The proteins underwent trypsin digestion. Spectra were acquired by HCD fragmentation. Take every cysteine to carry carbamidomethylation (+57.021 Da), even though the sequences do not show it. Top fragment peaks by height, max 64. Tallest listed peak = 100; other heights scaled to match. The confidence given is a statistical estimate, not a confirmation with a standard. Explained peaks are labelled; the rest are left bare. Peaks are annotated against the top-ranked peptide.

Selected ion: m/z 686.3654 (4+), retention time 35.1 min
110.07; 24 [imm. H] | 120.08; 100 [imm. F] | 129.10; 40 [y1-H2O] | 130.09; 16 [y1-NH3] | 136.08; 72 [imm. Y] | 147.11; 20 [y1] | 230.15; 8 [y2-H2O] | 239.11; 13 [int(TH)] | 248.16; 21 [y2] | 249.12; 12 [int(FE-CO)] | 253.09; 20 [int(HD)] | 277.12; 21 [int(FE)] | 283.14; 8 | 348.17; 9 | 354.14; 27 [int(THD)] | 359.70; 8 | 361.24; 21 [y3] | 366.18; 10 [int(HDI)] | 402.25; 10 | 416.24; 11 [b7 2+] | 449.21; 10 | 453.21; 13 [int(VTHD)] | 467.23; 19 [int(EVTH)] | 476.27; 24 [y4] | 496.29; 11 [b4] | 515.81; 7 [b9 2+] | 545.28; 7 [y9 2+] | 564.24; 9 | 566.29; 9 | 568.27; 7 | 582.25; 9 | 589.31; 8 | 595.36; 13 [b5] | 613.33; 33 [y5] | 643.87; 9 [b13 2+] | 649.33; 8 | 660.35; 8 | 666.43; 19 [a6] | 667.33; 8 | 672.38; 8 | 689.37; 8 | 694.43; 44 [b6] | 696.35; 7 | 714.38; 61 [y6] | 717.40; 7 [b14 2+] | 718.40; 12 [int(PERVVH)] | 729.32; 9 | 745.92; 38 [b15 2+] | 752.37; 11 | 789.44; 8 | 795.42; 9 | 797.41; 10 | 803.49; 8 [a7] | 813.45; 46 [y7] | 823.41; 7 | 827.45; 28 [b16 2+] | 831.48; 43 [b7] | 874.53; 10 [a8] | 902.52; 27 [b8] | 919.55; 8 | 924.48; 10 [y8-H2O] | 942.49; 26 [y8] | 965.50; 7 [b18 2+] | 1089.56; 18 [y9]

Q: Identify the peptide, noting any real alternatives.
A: IPERVVHAKGAGAFGYFEVTHDITK
Confidence: high